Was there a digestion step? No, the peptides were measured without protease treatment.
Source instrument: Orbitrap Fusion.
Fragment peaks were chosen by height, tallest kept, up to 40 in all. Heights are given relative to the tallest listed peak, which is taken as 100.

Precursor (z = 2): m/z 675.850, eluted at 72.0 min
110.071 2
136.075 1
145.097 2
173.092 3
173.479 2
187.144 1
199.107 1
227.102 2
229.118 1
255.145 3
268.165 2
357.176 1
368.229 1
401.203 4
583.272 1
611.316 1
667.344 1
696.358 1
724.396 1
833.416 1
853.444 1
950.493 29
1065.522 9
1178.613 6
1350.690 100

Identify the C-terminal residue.
Valine, i.e. V.

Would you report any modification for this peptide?
No reportable modification.

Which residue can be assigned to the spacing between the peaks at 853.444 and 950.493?
Taking the difference yields 97.049, in agreement with proline (P), residue mass 97.053.

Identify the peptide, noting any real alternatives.
ATIDPELNEIHV [0.99]

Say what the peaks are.
* 110.071 = imm H
* 145.097 = a2
* 173.092 = b2
* 255.145 = y2
* 268.165 = b3-H2O
* 357.176 = int. ELN
* 368.229 = y3
* 401.203 = b4
* 583.272 = int. PELNE
* 611.316 = y5
* 696.358 = int. PELNEI
* 724.396 = y6
* 853.444 = y7
* 950.493 = y8
* 1065.522 = y9
* 1178.613 = y10
* 1350.690 = p

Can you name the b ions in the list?
b2 and b4.

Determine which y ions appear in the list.
y2, y3, y5, y6, y7, y8, y9 and y10.

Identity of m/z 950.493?
The annotation at m/z 950.493 is y8, which stands for the last 8 residues (PELNEIHV), charge 1+.